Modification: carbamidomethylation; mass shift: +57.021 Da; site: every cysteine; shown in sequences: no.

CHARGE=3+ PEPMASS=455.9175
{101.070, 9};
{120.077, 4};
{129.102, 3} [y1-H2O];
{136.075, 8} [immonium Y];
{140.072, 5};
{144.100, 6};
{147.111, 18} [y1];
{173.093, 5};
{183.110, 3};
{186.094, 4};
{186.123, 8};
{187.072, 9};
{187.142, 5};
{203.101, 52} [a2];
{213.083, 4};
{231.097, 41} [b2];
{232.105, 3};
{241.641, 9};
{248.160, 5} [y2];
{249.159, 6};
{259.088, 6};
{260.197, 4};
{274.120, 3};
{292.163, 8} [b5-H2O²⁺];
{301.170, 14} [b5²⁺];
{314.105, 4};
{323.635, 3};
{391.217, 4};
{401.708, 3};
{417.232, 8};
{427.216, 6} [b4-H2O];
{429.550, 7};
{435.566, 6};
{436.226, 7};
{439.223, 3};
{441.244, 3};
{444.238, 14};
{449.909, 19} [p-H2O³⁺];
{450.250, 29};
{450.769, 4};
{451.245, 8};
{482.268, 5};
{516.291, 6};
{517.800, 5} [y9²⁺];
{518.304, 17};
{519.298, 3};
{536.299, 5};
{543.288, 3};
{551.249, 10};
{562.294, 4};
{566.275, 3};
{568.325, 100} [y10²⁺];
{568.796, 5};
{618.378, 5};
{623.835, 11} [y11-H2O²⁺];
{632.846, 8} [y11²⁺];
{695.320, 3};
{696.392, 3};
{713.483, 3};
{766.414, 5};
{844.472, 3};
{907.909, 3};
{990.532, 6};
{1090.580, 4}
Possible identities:
- TETIRPASVYTK	0.99
Mods: none
Elemental formula: C60H100N16O20
Monoisotopic mass: 1364.7300 Da
Share of listed intensity explained: 51%
Bond coverage: 6 of 11
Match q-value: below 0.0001
Organism: Homo sapiens
Neutral mass: 1364.731 Da
Residues the ladder does not order: I4-R5, P6-Y10

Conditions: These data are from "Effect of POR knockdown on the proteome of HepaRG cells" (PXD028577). The sample derives from Homo sapiens. Sample conditions: strain: HepaRG; material: differentiated HepaRG cells. Protein digestion was performed with trypsin. These spectra were measured on 6550 iFunnel Q-TOF LC/MS.